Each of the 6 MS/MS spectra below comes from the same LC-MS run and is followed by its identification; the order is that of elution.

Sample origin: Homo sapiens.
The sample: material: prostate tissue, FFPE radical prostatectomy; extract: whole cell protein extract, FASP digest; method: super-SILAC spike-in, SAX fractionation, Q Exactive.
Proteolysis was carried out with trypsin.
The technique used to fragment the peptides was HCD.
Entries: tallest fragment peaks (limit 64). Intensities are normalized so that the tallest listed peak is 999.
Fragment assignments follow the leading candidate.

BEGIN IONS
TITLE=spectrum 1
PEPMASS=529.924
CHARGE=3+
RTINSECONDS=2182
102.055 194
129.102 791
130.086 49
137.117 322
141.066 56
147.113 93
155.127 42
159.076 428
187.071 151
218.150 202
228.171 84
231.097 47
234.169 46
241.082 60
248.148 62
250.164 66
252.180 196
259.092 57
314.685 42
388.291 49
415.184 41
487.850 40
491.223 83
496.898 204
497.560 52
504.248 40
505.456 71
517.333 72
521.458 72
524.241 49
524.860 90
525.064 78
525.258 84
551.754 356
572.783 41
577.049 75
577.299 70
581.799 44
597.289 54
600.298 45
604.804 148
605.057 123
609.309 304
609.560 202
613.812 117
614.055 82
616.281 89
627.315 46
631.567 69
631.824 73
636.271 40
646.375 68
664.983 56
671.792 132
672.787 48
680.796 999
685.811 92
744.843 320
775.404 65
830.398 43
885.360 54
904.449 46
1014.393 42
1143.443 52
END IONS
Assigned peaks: 680.796 y11++; 129.102 y1-H2O; 551.754 y9++; 744.843 y12++; 496.898 y12+++; 218.150 y2; 102.055 imm E; 671.792 y11-H2O++; 147.113 y1; 685.811 b11++; 616.281 y10++; 228.171 b2; 524.241 precursor-NH3+++; 130.086 y1-NH3
Interpretation: VKEEPRDEEEEAK
Certainty: almost certain, 99%
Other possibilities: -
Bonds covered: 6 of 12 | Order not shown by the fragments: P5-E11

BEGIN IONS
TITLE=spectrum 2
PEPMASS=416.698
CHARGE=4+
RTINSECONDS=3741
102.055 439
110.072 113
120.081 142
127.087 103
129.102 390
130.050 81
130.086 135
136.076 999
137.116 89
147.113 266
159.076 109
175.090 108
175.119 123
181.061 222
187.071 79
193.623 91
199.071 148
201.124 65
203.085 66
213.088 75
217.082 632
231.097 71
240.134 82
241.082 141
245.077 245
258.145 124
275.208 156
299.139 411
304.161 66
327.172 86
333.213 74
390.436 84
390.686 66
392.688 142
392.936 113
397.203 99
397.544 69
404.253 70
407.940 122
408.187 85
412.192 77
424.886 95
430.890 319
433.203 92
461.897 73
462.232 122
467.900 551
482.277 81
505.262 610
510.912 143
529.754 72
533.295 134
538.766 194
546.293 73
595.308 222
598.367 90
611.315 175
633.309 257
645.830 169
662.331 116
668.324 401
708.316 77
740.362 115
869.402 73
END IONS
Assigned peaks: 217.082 a2; 102.055 imm E; 129.102 y1-H2O; 430.890 y10+++; 147.113 y1; 245.077 b2; 595.308 y9++; 538.766 y8++; 645.830 y10++; 275.208 y2; 130.086 y1-NH3; 533.295 y4; 258.145 y4-H2O++; 662.331 y5; 397.203 y9+++; 193.623 y3-H2O++; 412.192 precursor-H2O++++; 529.754 y8-H2O++; 404.253 y3
Interpretation: N[Deamidated]EETLREEEEEKK
Certainty: almost certain, 99%
Other possibilities: -
Bonds covered: 9 of 12 | Order not shown by the fragments: N1-E2, R6-E8

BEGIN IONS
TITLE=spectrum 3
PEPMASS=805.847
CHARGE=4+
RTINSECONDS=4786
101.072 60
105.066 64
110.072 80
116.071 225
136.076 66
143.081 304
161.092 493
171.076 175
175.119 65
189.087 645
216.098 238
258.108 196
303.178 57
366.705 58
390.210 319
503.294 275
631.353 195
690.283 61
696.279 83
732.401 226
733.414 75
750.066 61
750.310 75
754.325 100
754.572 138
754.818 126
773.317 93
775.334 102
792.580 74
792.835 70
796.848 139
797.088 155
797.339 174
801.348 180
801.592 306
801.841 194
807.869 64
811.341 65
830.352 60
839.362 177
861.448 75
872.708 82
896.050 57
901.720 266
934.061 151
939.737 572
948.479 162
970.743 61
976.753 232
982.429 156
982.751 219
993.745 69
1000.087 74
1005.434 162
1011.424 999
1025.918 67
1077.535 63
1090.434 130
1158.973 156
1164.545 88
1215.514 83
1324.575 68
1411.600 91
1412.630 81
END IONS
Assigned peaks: 1011.424 y26+++; 189.087 b2; 939.737 y24+++; 161.092 a2; 390.210 y3; 801.592 precursor-NH3++++; 503.294 y4; 901.720 y23+++; 216.098 int. SQ; 732.401 y6; 258.108 b3-H2O; 631.353 y5; 801.841 precursor-NH3++++ isotope; 801.348 precursor-H2O++++; 839.362 y14++; 171.076 b2-H2O; 948.479 y8; 1158.973 y19++; 982.429 y25+++; 1090.434 y18++; 1411.600 y12; 1164.545 y10; 1215.514 y20++; 872.708 y22+++; 110.072 imm H; 861.448 y7; 1324.575 y11; 1025.918 y17++; 175.119 y1; 1077.535 y9; 830.352 y14-H2O++; 101.072 imm Q; 366.705 y6++; 303.178 y2
Interpretation: STSQNSSVLHEEEDEHSC[Carbamidomethyl]SESETQLSQR
Certainty: almost certain, 99%
Other possibilities: -
Bonds covered: 22 of 27 | Order not shown by the fragments: S1-T2, S7-V8, E12-D14, E15-H16

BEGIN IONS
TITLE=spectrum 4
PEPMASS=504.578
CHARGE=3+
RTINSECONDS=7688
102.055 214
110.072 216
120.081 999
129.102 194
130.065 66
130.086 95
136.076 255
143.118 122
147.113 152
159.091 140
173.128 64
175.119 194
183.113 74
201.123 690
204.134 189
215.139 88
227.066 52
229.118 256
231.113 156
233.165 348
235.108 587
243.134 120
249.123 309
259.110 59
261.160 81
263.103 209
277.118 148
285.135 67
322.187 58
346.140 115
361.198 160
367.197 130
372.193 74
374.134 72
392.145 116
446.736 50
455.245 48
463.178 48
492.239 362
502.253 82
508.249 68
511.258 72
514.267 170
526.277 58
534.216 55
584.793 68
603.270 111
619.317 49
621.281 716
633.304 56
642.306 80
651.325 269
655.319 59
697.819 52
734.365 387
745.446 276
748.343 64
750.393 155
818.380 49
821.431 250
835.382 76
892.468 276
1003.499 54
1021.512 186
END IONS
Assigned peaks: 120.081 imm F; 201.123 a2; 235.108 int. N[Deamidated]F-CO; 249.123 y4-NH3++; 892.468 y8; 651.325 y5; 229.118 b2; 136.076 imm Y; 821.431 y7; 110.072 imm H; 102.055 imm E; 263.103 int. N[Deamidated]F; 129.102 y1-H2O; 204.134 y2; 1021.512 y9; 514.267 y4; 750.393 y6; 147.113 y1; 277.118 int. FE; 367.197 y3; 392.145 int. EN[Deamidated]F; 130.086 y1-NH3; 502.253 y9-H2O++; 642.306 y11++; 374.134 int. EN[Deamidated]F-H2O; 511.258 y9++; 584.793 y10++; 285.135 int. HF; 259.110 int. FE-H2O; 633.304 y11-H2O++; 1003.499 y9-H2O; 697.819 y12-H2O++; 446.736 y8++
Interpretation: VEN[Deamidated]FEAAVHFYGK
Certainty: almost certain, 99%
Other possibilities: -
Bonds covered: 11 of 12 | Order not shown by the fragments: V1-E2

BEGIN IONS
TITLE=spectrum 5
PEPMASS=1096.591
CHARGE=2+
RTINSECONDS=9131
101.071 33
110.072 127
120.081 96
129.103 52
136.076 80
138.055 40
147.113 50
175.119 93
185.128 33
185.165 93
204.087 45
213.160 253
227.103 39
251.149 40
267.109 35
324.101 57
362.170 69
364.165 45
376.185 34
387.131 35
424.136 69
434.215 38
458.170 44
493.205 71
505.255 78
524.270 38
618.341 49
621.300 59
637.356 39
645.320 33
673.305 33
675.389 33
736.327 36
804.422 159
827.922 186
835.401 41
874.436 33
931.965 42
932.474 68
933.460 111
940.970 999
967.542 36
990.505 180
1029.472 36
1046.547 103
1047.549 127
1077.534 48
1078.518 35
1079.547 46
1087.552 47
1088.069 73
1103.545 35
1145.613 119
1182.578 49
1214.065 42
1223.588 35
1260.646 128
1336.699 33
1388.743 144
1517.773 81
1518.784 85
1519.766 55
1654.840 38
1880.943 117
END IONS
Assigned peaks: 940.970 y15++; 213.160 b2; 827.922 y13++; 990.505 y16++; 804.422 b7; 1388.743 b12; 1260.646 y10; 110.072 imm H; 1047.549 b9; 1145.613 y9; 1880.943 y15; 933.460 y7; 1046.547 y8; 185.165 a2; 175.119 y1; 1518.784 y12 isotope; 1517.773 y12; 505.255 y4; 1088.069 precursor-NH3++; 493.205 int. PEHE; 932.474 y15-H2O++ isotope; 621.300 int. PEHEK; 618.341 y5; 364.165 int. PEH; 931.965 y15-H2O++; 227.103 int. PE; 1654.840 y13; 434.215 y3; 736.327 int. PEHEKD; 267.109 int. EH; 675.389 b6; 185.128 int. IA
Interpretation: VLVPEHEKDVLEWIAC[Carbamidomethyl]VR
Certainty: almost certain, 99%
Other possibilities: -
Bonds covered: 14 of 17 | Order not shown by the fragments: V1-L2, P4-E5, C16-V17

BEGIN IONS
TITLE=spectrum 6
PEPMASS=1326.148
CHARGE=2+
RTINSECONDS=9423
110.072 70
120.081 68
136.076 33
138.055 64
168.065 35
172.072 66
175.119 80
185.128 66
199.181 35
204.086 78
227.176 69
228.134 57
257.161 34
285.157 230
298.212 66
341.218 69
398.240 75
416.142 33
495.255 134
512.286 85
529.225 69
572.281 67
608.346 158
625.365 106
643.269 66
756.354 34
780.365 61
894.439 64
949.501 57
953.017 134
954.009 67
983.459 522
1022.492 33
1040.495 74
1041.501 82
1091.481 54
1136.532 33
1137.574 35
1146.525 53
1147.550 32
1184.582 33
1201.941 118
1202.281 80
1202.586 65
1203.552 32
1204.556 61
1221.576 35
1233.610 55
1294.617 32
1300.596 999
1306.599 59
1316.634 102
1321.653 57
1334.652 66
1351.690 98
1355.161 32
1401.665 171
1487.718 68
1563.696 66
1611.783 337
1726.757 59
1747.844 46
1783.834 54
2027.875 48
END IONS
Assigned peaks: 1300.596 y11; 983.459 y8; 1611.783 y14; 285.157 b3; 1401.665 y12; 608.346 b6-NH3; 495.255 b5-NH3; 625.365 b6; 1351.690 b14; 512.286 b5; 1041.501 b11 isotope; 175.119 y1; 398.240 b4; 1040.495 b11; 341.218 int. NIL; 227.176 int. IL; 572.281 y4; 1334.652 b14-NH3; 172.072 b2; 228.134 int. NI; 1233.610 b13-NH3; 1783.834 y16; 1146.525 y9; 1747.844 b18-H2O; 199.181 int. IL-CO; 257.161 a3; 1022.492 b11-H2O; 136.076 imm Y; 1203.552 y10
Interpretation: GNILNLN[Deamidated]GAGDPLTPGYPANEYAYR
Certainty: almost certain, 99%
Other possibilities: -
Bonds covered: 14 of 24 | Order not shown by the fragments: G1-N2, N7-A9, G10-D11, P12-L13, P18-E21, Y22-Y24